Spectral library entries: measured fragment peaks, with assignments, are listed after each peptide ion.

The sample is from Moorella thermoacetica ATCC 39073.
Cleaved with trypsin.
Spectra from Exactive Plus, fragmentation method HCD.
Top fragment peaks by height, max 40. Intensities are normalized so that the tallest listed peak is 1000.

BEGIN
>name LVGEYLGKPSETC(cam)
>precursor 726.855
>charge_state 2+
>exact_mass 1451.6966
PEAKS
129.102:137
133.043:39 immonium C(cam)
136.076:205 immonium Y
162.022:44
179.048:300 y1
185.165:1000 a2
186.123:129 int. GK
187.071:86 int. GE
213.159:385 b2
249.159:60 int. YL-CO
270.181:143 b3
277.154:69 int. YL
280.096:198 y2
286.139:69 int. VGE
293.113:44 int. EY
296.124:41 int. PSE-H2O
299.207:58 int. LGK
314.134:64 int. PSE
350.134:348 int. GEY
371.228:76 a4
399.223:84 b4
415.181:97 int. PSET
435.223:58
449.203:39 int. VGEY
463.218:145 int. GEYL
517.265:49
520.240:59
534.293:57 a5
562.287:54 b5
575.212:75 y5-H2O
576.302:39
593.222:545 y5
600.296:47
612.334:42
721.316:89 y6
760.327:46 y7-H2O
778.338:461 y7
891.422:242 y8
1054.486:209 y9
1240.549:296 y11
END
Est. probability: 0.99

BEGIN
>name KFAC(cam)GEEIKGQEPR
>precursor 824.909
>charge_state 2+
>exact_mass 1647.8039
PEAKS
120.081:39 immonium F
129.103:535
155.118:61
175.119:122 y1
231.149:47
232.076:43 int. AC(cam)
244.111:36
272.172:1000 y2
272.197:29
276.170:52 b2
329.195:107 b3-H2O
347.209:116 b3
379.144:36 int. FAC(cam)
401.214:39 y3
507.238:43 b4
586.296:470 y5
651.810:128 y11^2
685.367:30
687.325:414 y12^2
714.390:384 y6
729.372:31
760.860:382 y13^2
766.365:31
779.894:32
792.896:186
807.398:36
815.899:162 precursor-H2O^2
816.402:387 precursor-NH3^2
822.343:95 b7
827.473:202 y7
935.431:170 b8
956.518:253 y8
1063.523:138 b9
1085.560:54 y9
1142.576:383 y10
1248.614:36 b11
1302.614:319 y11
1373.647:391 y12
1377.650:242 b12
1520.721:218 y13
END
Est. probability: 0.99

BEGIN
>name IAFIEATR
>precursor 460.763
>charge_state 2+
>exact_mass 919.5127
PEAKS
69.071:37
70.066:21
70.299:19
72.082:43
81.824:16
86.097:1000 immonium L/I
113.071:23
120.081:469 immonium F
129.102:28
131.082:27
136.076:19
157.133:392 a2
158.092:20 y1-NH3
159.077:19
175.119:102 y1
185.128:325 b2
191.118:30 int. AF-CO
207.112:31
219.113:28 int. AF
219.150:27
233.165:213 int. FI-CO
235.107:25
259.140:28 y2-NH3
261.160:59 int. FI
276.167:23 y2
287.175:45
288.134:23
330.178:20 y3-NH3
332.197:64 b3
347.202:125 y3
404.250:29
458.235:24 y4-H2O
476.246:372 y4
517.334:56
586.307:29
589.330:248 y5
616.402:26
736.397:405 y6
763.470:17
807.434:203 y7
END
Est. probability: 0.99

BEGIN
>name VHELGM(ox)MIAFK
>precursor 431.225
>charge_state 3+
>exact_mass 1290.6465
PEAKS
98.984:673
104.053:526 immonium M
106.032:353
110.071:299 immonium H
120.081:713 immonium F
129.102:626 y1-H2O
130.086:343 y1-NH3
136.075:494
143.118:161
147.112:579 y1
157.060:144
157.133:141
159.091:169
170.059:178
175.118:474
191.117:136
201.123:190
203.066:165
208.953:366
210.950:160
217.136:445
237.135:193 b2
245.130:136
288.202:1000
294.180:306 y2
359.028:148
361.025:861
365.217:430 y3
366.176:185 b3
376.866:181
381.141:125
415.842:373
416.177:379
478.301:248 y4
504.276:137
530.330:208
536.281:424 b5
587.741:209
617.359:369
683.316:155 b6
END
Est. probability: 0.85
Runners-up: VHELGMM(ox)IAFK (confidence 0.15)